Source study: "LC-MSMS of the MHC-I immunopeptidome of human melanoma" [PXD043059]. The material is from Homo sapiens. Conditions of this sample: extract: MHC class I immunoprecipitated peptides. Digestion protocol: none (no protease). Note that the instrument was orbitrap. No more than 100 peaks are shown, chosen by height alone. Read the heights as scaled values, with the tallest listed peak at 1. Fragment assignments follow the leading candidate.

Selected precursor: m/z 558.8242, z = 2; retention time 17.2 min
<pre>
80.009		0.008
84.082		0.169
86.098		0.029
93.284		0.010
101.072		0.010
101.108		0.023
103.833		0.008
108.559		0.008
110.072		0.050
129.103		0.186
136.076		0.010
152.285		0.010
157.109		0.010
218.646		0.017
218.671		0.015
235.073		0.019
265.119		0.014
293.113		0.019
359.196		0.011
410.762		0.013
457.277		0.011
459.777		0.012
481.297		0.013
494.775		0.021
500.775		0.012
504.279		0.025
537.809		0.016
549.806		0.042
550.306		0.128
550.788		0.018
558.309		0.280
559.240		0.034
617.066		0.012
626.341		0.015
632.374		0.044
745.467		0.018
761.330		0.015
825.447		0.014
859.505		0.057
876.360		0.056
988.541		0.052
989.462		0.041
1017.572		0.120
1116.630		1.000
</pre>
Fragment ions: imm. K-NH3 = 84.08, prec-NH3^2 = 550.31, y7 = 859.51, y8 = 988.54, y5 = 632.37, imm. L/I = 86.10, y4 = 504.28, a1 = 101.11, y8^2 = 494.78, y6 = 745.47
Best match: KENIKTREV (confident, 99%)
Modified residues: none | Chemical formula: C47H85N15O16 | Explained intensity: 21% | Backbone bonds with an ion: 5 of 8 | Source protein: Nonsense-mediated mRNA decay factor SMG7 (SMG7, Q92540) | Location: 548-556 | Species: Homo sapiens | Observed mass: 1115.634 Da